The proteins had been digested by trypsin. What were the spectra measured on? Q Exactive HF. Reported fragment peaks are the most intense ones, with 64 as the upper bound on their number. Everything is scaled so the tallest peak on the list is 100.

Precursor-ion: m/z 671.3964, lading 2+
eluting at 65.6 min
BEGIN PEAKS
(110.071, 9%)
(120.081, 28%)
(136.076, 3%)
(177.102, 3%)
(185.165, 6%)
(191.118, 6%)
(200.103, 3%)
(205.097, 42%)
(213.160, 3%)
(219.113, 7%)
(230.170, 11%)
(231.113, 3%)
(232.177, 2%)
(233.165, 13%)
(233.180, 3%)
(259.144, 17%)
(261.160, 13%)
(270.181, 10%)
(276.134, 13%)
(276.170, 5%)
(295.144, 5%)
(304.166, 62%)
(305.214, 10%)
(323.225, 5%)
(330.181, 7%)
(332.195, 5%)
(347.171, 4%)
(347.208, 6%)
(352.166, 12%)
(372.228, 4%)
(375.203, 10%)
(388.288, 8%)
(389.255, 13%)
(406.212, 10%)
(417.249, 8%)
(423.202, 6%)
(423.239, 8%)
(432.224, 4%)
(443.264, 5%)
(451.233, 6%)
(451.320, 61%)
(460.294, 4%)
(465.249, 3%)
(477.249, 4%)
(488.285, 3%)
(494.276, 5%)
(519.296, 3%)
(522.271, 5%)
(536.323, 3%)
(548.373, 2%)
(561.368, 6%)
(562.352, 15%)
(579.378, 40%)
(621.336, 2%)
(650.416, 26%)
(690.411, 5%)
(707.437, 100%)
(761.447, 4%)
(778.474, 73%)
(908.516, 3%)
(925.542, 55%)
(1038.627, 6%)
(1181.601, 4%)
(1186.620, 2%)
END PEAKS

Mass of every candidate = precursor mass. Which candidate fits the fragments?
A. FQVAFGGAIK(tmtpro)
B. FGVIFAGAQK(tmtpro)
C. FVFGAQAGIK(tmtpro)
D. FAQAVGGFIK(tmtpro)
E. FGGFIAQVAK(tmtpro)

Pick B, FGVIFAGAQK(tmtpro). The b and y ions that match come to 3 for A, 10 for B, 3 for C, 4 for D and 3 for E.

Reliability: 99%
Ions assigned: immonium F (120.081), a2 (177.102), VI-CO internal (185.165), FA-CO internal (191.118), AQ internal (200.103), b2 (205.097), VI internal (213.160), FA internal (219.113), IF-CO internal (233.165), IF internal (261.160), GVI internal (270.181), FAG internal (276.134), a3 (276.170), b3 (304.166), intact tag (305.214), IFA internal (332.195), FAGA internal (347.171), a4 (389.255), b4 (417.249), y1 (451.320), y2-H2O (561.368), y2-NH3 (562.352), y2 (579.378), y3 (650.416), y4-NH3 (690.411), y4 (707.437), y5-NH3 (761.447), y5 (778.474), y6-NH3 (908.516), y6 (925.542), y7 (1038.627)